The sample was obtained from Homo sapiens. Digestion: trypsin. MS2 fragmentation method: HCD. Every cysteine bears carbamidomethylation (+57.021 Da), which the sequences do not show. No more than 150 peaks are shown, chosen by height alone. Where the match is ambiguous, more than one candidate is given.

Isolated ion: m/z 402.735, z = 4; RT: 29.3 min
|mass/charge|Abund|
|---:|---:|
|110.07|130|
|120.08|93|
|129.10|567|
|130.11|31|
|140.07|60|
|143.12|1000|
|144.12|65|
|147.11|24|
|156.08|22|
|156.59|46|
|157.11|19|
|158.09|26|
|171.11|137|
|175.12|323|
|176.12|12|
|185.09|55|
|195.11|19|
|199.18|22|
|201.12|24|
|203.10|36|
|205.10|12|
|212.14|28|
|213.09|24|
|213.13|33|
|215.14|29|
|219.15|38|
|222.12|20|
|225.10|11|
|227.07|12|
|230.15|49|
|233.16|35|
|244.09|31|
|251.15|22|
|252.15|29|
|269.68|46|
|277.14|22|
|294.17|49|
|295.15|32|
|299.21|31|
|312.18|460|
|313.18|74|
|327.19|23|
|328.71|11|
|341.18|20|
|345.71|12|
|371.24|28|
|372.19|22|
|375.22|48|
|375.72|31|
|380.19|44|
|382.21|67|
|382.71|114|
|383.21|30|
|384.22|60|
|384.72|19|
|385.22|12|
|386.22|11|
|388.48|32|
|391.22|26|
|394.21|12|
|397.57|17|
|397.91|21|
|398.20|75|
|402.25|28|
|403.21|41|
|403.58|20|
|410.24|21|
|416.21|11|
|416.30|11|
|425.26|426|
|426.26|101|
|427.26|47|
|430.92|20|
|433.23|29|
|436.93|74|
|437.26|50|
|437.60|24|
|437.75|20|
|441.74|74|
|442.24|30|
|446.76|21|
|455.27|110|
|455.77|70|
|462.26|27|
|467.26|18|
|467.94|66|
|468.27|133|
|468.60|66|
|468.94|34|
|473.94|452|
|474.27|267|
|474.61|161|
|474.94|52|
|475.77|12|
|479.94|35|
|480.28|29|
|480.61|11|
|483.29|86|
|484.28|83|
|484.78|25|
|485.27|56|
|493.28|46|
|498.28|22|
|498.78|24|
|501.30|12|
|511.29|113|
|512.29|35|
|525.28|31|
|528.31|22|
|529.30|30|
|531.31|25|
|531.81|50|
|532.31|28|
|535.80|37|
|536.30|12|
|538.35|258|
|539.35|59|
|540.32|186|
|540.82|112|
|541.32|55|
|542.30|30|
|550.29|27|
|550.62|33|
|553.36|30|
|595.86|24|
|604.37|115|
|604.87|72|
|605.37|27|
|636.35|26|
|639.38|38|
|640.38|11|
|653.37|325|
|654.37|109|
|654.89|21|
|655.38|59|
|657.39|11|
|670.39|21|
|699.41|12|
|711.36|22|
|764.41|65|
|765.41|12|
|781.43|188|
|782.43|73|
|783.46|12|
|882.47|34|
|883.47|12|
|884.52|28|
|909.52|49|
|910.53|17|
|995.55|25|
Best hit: GLETKGIKQDLIHR
Confidence in the match: 99%
Alternatives: none
Formula: C70H122N22O21
Monoisotopic mass: 1606.9155 Da
Cleavages seen: 12 of 13
Protein match: SAP domain-containing ribonucleoprotein (SARNP, P82979)
Residues: 24-37
Observed mass: 1606.911 Da
Assignments: imm H at 110.07; a2 at 143.12; a2 isotope at 144.12; y2++ at 156.59; y1-H2O at 157.11; y1-NH3 at 158.09; b2 at 171.11; y1 at 175.12; y1 isotope at 176.12; internal-TK-H2O at 212.14; y3++ at 213.13; internal-TK at 230.15; internal-QD at 244.09; internal-IH at 251.15; y4++ at 269.68; y2-H2O at 294.17; y2-NH3 at 295.15; internal-KGI at 299.21; y2 at 312.18; y2 isotope at 313.18; y5++ at 327.19; internal-KQD at 372.19; y6-H2O++ at 382.21; y6-NH3++ at 382.71; y6-NH3++ isotope at 383.21; y13++++ at 388.48; y6++ at 391.22; internal-ETKG at 416.21; y3 at 425.26; y3 isotope at 426.26; y11+++ at 436.93; y11+++ isotope at 437.26; y11+++ 2nd isotope at 437.60; y7-NH3++ at 446.76; y7++ at 455.27; y7++ isotope at 455.77; y12+++ at 479.94; y12+++ isotope at 480.28; y12+++ 2nd isotope at 480.61; internal-IKQD at 485.27; b5-H2O at 511.29; y9-H2O++ at 531.31; y9-NH3++ at 531.81; y9-NH3++ isotope at 532.31; b10++ at 535.80; b10++ isotope at 536.30; y4 at 538.35; y4 isotope at 539.35; y9++ at 540.32; y9++ isotope at 540.82; y9++ 2nd isotope at 541.32; y10-NH3++ at 595.86; y10++ at 604.37; y10++ isotope at 604.87; y10++ 2nd isotope at 605.37; y5-NH3 at 636.35; y5 at 653.37; y5 isotope at 654.37; y11++ at 654.89; y5 2nd isotope at 655.38; b7 at 699.41; y6-NH3 at 764.41; y6-NH3 isotope at 765.41; y6 at 781.43; y6 isotope at 782.43; y7 at 909.52; y7 isotope at 910.53